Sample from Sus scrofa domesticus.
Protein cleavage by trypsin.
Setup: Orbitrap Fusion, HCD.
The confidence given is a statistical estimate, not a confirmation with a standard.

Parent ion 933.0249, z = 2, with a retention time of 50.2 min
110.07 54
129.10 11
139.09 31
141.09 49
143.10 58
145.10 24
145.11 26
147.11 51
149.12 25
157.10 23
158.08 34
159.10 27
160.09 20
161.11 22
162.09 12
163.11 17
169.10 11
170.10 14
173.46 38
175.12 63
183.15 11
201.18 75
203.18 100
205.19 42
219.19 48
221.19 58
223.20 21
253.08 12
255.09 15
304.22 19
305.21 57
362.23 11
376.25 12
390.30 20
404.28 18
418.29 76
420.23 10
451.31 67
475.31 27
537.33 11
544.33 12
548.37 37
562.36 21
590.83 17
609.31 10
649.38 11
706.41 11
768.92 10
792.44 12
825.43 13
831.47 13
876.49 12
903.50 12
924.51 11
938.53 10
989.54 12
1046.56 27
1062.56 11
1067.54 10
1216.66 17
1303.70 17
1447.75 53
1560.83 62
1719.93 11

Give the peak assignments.
- 175.12: y1 +R
- 544.33: y5
- 831.47: y8 +SSI
- 989.54: y10 +SA
- 1046.56: y11 +G
- 1216.66: y13 +GL
- 1303.70: y14 +S
- 1447.75: y16 +GS
- 418.29: b1 +(itraq8)-L
- 475.31: b2 +G
- 562.36: b3 +S
- 649.38: b4 +S
- 706.41: b5 +G
- 876.49: b7 +LG
- 390.30: a1
- 924.51: precursor-NH3 2+

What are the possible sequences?
(itraq8)-LGSSGLGSASSIQAAVR
Certainty: 0.99

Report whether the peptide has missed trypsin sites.
No site was missed.